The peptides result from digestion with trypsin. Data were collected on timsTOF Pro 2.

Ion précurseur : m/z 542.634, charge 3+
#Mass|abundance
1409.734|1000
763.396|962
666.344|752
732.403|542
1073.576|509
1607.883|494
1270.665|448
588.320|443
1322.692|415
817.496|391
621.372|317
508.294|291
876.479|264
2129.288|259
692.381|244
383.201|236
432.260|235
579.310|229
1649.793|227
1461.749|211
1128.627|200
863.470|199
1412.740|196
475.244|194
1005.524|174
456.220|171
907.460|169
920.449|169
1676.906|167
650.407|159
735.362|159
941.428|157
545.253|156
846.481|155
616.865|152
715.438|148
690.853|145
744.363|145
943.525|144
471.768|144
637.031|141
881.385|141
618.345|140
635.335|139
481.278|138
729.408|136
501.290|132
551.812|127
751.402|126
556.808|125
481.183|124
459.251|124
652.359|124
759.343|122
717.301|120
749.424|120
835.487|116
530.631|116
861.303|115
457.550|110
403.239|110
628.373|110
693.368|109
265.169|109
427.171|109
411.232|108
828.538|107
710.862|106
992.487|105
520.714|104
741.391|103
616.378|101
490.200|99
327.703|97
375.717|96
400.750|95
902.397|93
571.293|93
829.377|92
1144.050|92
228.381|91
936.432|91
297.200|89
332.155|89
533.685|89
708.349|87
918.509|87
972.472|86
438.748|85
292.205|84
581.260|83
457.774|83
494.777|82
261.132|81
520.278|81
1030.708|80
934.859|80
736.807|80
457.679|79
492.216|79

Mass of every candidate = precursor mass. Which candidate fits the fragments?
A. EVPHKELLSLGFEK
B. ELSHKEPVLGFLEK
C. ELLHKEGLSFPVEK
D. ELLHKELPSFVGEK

Option: D; peptide: ELLHKELPSFVGEK.

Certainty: secure
Peak identities: b6^2 at 375.717, b7^2 at 432.260, y8^2 at 438.748, b8-18^2 at 471.768, y5 at 579.310, b5 at 621.372, y6 at 666.344, y12^2 at 692.381, b6-18 at 732.403, y7 at 763.396, b7-17 at 846.481, y8 at 876.479, b8-17 at 943.525, y9 at 1005.524, y11 at 1270.665, b13-18 at 1461.749